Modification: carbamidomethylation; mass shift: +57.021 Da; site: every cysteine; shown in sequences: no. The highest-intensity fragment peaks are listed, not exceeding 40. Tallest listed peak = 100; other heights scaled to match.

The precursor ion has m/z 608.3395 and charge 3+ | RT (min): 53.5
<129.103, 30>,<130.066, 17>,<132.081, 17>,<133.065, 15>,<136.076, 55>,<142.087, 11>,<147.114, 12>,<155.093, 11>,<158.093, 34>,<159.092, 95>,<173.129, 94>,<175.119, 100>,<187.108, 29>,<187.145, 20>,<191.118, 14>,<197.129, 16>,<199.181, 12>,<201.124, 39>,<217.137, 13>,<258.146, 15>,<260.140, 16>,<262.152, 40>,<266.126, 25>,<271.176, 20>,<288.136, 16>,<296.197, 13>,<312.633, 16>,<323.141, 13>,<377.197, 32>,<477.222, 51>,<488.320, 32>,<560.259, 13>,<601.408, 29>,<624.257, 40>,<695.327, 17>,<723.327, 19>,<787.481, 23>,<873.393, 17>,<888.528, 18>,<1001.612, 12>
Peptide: HQGPGM[Oxidation]VVLTWLSLLR - confident, 99%
Molecular formula: C83H135N23O21S; Calculated mass: 1821.9924 Da; Mass error: +2.4 ppm; Bonds covered: 11 of 15; Protein: Sulfate anion transporter 1 (SLC26A1, Q9H2B4); Protein positions: 239-254; Organism: Homo sapiens; Observed mass: 1821.997 Da; Stretches of unproven order: H1-Q2, P4-G5, S13-L15
Peak annotations:
175.119  y1
488.320  y4
601.408  y5
787.481  y6
888.528  y7
1001.612  y8
266.126  b2
323.141  b3
477.222  b5
624.257  b6
312.633  b6^2
723.327  b7
158.093  y1-NH3
271.176  y2-NH3
560.259  b6-CH4SO
695.327  a7
173.129  internal LS-CO
201.124  internal LS
260.140  internal TW-CO
288.136  internal TW
159.092  Imm-W

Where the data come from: Sample: Homo sapiens. Experimental condition: material: urinary exosomes. Digestion protease: trypsin. Peptides were fragmented with HCD.